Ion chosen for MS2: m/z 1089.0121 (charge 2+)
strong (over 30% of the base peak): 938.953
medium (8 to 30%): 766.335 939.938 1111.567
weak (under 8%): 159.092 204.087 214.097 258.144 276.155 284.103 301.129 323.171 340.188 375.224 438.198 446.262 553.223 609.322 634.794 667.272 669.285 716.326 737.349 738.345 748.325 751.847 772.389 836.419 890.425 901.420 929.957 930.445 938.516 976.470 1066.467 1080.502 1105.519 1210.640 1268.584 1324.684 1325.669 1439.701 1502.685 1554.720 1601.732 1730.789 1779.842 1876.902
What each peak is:
276.155: y2 +EK
375.224: y3 +V
446.262: y4 +A
609.322: y5 +Y
772.389: y6 +Y
901.420: y7 +E
1111.567: y9 +PI
1210.640: y10 +V
1324.684: y12 +GG
1439.701: y13 +D
1554.720: y14 +D
1779.842: y16 +PQ
890.425: y16^2
1876.902: y17 +P
938.953: y17^2
301.129: b2 +WN
1066.467: b10
258.144: y2-H2O
929.957: y17-H2O^2
930.445: y17-NH3^2
284.103: b2-NH3
1080.502: precursor-NH3^2
323.171: int(PPQ)
340.188: int(PIE)
438.198: int(PPQD)
553.223: int(PPQDD)
737.349: int(PIEYYA)
159.092: imm W
Best candidate: WNPPQDDGGVPIEYYAVEK
Conf.: very high, 99%
Chemical formula: C100H141N23O32
Theoretical neutral mass: 2176.0113 Da
Error: -0.8 ppm
Matched intensity: 78%
Cleavages seen: 13 of 18
From protein: non-specific serine/threonine protein kinase (PSYICH_LOCUS4557, A0A9P0CR31)
Precursor neutral mass: 2176.010 Da

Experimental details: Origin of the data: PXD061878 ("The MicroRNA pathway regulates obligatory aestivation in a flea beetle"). Species of origin: Psylliodes chrysocephalus. The sample: material: whole body, adult females (pool of 4). The protease here was trypsin. Fragmentation: HCD; instrument: Q Exactive.